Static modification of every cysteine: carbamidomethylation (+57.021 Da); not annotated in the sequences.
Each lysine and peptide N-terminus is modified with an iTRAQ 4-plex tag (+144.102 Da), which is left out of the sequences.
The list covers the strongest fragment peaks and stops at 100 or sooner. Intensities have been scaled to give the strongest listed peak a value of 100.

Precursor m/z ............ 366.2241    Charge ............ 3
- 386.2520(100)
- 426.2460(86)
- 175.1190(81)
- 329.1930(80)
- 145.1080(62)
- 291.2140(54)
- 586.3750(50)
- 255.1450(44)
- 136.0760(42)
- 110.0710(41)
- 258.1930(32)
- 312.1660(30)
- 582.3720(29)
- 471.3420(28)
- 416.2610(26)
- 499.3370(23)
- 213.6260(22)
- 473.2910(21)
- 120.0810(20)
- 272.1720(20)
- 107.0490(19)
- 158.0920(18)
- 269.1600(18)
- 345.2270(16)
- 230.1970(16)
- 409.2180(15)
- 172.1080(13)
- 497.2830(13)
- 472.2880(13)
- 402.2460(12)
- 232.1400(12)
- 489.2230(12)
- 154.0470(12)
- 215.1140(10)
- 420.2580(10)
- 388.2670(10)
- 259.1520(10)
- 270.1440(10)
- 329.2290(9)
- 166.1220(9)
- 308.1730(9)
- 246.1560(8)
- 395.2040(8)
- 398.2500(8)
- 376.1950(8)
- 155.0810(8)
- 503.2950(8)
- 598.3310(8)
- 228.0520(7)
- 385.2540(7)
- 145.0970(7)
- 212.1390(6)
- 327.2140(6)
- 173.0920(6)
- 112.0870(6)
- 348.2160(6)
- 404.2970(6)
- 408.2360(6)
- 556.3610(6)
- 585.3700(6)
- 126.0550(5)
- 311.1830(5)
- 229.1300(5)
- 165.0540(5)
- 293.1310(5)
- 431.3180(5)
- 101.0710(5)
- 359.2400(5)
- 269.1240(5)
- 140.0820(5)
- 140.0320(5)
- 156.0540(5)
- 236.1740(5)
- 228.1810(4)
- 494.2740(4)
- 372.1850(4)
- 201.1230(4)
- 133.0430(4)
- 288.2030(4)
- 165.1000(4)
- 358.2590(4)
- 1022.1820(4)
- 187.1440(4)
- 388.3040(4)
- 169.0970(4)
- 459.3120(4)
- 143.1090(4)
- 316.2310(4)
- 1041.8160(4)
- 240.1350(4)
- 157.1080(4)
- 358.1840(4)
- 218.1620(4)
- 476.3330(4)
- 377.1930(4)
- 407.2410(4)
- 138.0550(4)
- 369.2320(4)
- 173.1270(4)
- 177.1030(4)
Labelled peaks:
* 112.09 = R-NH3 immonium
* 145.10 = internal TA-CO
* 145.11 = intact tag
* 155.08 = internal PG
* 157.11 = y1-H2O
* 158.09 = y1-NH3
* 165.10 = y3^2
* 169.10 = internal AP
* 173.09 = internal TA
* 175.12 = y1
* 213.63 = y4^2
* 215.11 = y2-NH3
* 230.20 = a1
* 232.14 = y2
* 258.19 = b1
* 270.14 = internal TAP
* 311.18 = y3-H2O
* 312.17 = y3-NH3
* 329.19 = y3
* 329.23 = b2
* 358.26 = a3
* 386.25 = b3
* 408.24 = y4-H2O
* 409.22 = y4-NH3
* 426.25 = y4
* 471.34 = a4
* 497.28 = y5
* 499.34 = b4
* 582.37 = b5-H2O
* 598.33 = y6
Putative IDs: {"IAGITAPPGR": "99%"}
Molecular formula: C46[13C]3H85N14[15N]O13; Monoisotopic mass: 1095.6522 Da; Precursor mass error: -1.6 ppm; Share of listed intensity explained: 51%; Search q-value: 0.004; Protein match: Succinate--CoA ligase [ADP/GDP-forming] subunit alpha, mitochondrial (Suclg1, Q9WUM5); Protein positions: 286-295; Taxon: Mus musculus; Peptide ends: one end was not made by the enzyme; Residues whose order the peaks leave open: none

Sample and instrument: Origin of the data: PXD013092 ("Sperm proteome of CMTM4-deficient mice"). Material from Mus musculus was analysed. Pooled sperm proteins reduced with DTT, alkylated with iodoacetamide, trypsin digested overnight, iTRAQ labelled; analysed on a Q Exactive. The digestion used trypsin. The spectra were recorded on Q Exactive.